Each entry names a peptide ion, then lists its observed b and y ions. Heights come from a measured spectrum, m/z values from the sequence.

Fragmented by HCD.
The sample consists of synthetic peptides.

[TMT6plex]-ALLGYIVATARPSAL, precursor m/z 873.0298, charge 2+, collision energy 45
132.102,2%[y1]  203.139,3%[y2]  290.171,3%[y3]  301.207,100%[b1]  358.208,1%[y7²⁺]
387.224,15%[y4]  414.291,55%[b2]  527.375,20%[b3]  543.325,3%[y5]  584.397,45%[b4]
614.362,5%[y6]  715.410,2%[y7]  747.460,48%[b5]  786.447,5%[y8]  860.544,23%[b6]
885.515,8%[y9]  959.613,6%[b7]  998.599,4%[y10]  1030.650,3%[b8]  1161.663,1%[y11]
1218.684,10%[y12]  1331.768,7%[y13]  1444.852,2%[y14]

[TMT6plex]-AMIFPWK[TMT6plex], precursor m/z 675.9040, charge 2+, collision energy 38
301.207,40%[b1]  376.276,41%[y1]  403.742,1%[y4²⁺]  432.248,71%[b2]  545.332,65%[b3]
562.355,13%[y2]  659.408,100%[y3]  692.400,52%[b4]  789.453,2%[b5]  806.476,37%[y4]
919.560,6%[y5]  975.532,2%[b6]  1050.601,6%[y6]

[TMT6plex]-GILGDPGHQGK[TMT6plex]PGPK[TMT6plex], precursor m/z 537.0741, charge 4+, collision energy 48
237.168,3%[y2²⁺]  287.192,39%[b1]  376.276,19%[y1]  400.276,58%[b2]  436.271,2%[y8³⁺]
473.328,33%[y2]  492.834,6%[y5²⁺]  513.360,21%[b3]  521.345,21%[y6²⁺]  530.350,25%[y3]
558.323,2%[b13³⁺]  570.381,20%[b4]  585.374,13%[y7²⁺]  627.403,83%[y4]  682.414,2%[y9²⁺]
685.408,100%[b5]  782.461,3%[b6]  839.482,12%[b7]

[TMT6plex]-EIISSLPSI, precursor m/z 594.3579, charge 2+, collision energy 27
132.102,1%[y1]  219.134,7%[y2]  316.187,100%[y3]  429.271,2%[y4]  472.297,3%[b2]
585.381,5%[b3]  672.413,4%[b4]  759.445,26%[b5]  872.529,76%[b6]  1056.614,2%[b8]

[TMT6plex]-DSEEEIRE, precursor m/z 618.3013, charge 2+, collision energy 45
148.060,10%[y1]  304.162,21%[y2]  345.197,62%[b1]  417.246,92%[y3]  432.229,30%[b2]
544.775,4%[b7²⁺]  546.288,27%[y4]  561.272,81%[b3]  675.331,16%[y5]  690.314,100%[b4]
804.373,3%[y6]  819.357,69%[b5]  891.405,33%[y7]

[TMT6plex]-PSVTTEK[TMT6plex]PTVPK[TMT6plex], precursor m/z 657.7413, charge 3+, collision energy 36
376.276,16%[y1]  414.255,10%[b2]  473.328,100%[y2]  513.323,10%[b3]  564.381,21%[y6²⁺]
601.363,43%[b7²⁺]  614.371,8%[b4]  628.903,5%[y7²⁺]  649.890,3%[b8²⁺]  673.445,3%[y4]
679.426,7%[y8²⁺]  700.414,21%[b9²⁺]  715.419,7%[b5]  729.950,13%[y9²⁺]  749.948,30%[b10²⁺]
770.497,48%[y5]  779.484,3%[y10²⁺]  823.000,8%[y11²⁺]  844.461,18%[b6]  1127.755,3%[y6]
1201.719,5%[b7]  1458.893,2%[y9]  1498.888,3%[b10]

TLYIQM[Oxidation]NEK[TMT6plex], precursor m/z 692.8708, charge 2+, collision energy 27
215.139,40%[b2]  376.276,47%[y1]  378.202,96%[b3]  447.731,41%[y5²⁺]  491.286,19%[b4]
504.273,60%[y6²⁺]  505.318,27%[y2]  585.805,100%[y7²⁺]  619.361,51%[y3]  766.380,64%[b6]
894.455,88%[y5]  1007.539,32%[y6]

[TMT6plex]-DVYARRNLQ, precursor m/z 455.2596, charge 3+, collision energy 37
343.706,2%[y5²⁺]  345.197,66%[b1]  379.225,6%[y6²⁺]  417.737,31%[b5²⁺]  444.266,100%[b2]
460.757,32%[y7²⁺]  510.291,95%[y8²⁺]  530.305,56%[y4]  607.329,73%[b3]  678.366,27%[b4]

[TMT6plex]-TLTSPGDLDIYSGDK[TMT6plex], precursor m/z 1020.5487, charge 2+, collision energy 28
331.218,26%[b1]  376.276,100%[y1]  444.302,32%[b2]  491.303,5%[y2]  545.350,46%[b3]
548.324,16%[y3]  632.382,81%[b4]  635.356,21%[y4]  704.862,7%[y11²⁺]  798.419,24%[y5]
901.483,60%[b7]  911.504,44%[y6]  1014.567,9%[b8]  1026.531,11%[y7]  1129.594,45%[b9]
1139.615,49%[y8]  1242.678,14%[b10]  1254.641,5%[y9]  1405.741,6%[b11]  1408.716,51%[y11]
1495.748,18%[y12]  1596.795,11%[y13]  1664.822,21%[b14]  1709.880,6%[y14]